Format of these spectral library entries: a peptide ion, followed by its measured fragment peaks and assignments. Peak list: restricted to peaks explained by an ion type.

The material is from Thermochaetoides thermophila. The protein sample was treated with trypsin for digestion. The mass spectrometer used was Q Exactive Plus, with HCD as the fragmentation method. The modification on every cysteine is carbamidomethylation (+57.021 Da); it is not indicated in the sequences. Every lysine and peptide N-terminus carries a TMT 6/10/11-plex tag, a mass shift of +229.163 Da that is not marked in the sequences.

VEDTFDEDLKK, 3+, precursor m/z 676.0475
120.080:11 [imm(F)]
230.169:59 [whole tag]
301.242:9 [a1]
329.238:14 [b1]
367.269:5 [y2²⁺]
376.274:45 [y1]
423.811:100 [y3²⁺]
430.283:5 [a2]
458.278:13 [b2]
481.325:15 [y4²⁺]
545.845:58 [y5²⁺]
573.307:47 [b3]
603.360:8 [y6²⁺]
670.044:19 [prec-H2O³⁺]
674.352:12 [b4]
727.417:38 [y8²⁺]
733.530:7 [y2]
784.927:14 [y9²⁺]
821.423:8 [b5]
825.932:8 [b10²⁺]
840.945:8 [y10-NH3²⁺]
846.612:7 [y3]
849.450:32 [y10²⁺]
1065.489:11 [b7]
1180.517:54 [b8]
Estimated confidence: firm